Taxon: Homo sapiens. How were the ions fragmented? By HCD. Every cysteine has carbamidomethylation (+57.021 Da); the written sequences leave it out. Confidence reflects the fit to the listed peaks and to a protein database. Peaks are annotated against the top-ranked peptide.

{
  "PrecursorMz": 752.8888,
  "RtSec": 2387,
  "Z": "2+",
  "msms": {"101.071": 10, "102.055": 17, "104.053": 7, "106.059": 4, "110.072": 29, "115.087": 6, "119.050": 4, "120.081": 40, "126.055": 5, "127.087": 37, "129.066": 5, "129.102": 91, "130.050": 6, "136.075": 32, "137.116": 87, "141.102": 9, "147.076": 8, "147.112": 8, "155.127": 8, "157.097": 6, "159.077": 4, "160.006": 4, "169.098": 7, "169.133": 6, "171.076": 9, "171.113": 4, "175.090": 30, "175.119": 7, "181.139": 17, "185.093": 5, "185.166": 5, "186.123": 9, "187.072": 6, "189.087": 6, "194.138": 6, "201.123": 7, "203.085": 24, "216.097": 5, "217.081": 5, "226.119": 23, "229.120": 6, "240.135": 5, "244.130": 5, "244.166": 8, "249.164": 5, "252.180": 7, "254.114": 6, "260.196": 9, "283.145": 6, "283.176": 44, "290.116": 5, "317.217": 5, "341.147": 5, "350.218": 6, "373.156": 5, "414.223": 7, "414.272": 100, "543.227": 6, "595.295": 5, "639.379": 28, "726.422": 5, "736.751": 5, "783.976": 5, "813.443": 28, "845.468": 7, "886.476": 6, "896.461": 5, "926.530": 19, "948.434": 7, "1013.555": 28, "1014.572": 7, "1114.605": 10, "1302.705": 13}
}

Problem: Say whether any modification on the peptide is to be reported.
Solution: No modification to report.

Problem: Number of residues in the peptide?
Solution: Residue count: 15.

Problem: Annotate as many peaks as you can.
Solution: 260.196 y2 +KL; 317.217 y3 +G; 414.272 y4 +P; 639.379 y6 +PQ; 726.422 y7 +S; 813.443 y8 +S; 926.530 y9 +I; 1013.555 y10 +S; 1114.605 y11 +T; 1302.705 y13 +ST; 203.085 b2 +AM; 290.116 b3 +S; 373.156 b4-H2O; 175.090 a2; 283.176 int(PGK); 101.071 immonium Q; 104.053 immonium M

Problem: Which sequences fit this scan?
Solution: AMSTTSISSPQPGKL
ID confidence: 0.99

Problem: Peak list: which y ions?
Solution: y2, y3, y4, y6, y7, y8, y9, y10, y11 and y13.